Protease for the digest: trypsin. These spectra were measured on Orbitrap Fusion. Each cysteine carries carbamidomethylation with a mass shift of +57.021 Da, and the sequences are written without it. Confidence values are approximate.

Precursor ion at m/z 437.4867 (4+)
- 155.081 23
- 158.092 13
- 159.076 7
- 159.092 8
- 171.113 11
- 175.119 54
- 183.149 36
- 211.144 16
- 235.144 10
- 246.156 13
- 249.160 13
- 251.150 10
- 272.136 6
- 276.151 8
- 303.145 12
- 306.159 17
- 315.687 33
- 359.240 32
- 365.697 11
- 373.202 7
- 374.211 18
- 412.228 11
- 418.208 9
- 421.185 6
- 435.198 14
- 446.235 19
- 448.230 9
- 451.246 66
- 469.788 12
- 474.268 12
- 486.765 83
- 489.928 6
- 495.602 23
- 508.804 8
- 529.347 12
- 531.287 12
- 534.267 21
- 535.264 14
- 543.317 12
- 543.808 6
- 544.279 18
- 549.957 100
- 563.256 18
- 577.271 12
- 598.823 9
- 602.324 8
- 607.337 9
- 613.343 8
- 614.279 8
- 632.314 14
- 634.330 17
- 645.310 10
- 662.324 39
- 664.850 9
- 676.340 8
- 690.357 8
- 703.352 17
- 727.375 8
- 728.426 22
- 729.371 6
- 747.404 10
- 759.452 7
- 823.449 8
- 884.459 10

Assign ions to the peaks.
* 175.119 = y1
* 246.156 = y2
* 359.240 = y3
* 474.268 = y4
* 315.687 = y5++
* 373.202 = y6++
* 451.246 = y8++
* 486.765 = y9++
* 607.337 = y11++
* 664.850 = y12++
* 495.602 = y13+++
* 549.957 = y14+++
* 534.267 = b4
* 662.324 = b5
* 158.092 = y1-NH3
* 613.343 = y5-NH3
* 884.459 = y8-NH3
* 598.823 = y11-NH3++
* 235.144 = a2
* 634.330 = a5
* 272.136 = internal RD
* 435.198 = internal YRD
* 563.256 = internal YRDQ

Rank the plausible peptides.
{"VYRDQLAGVDRDLAR": "99%"}

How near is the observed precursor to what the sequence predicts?
The error is +0.2 ppm, given a calculated m/z of 437.4866.

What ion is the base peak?
The ion y14+++ gives the peak at m/z 549.957; it corresponds to the last 14 residues (YRDQLAGVDRDLAR), charge 3+.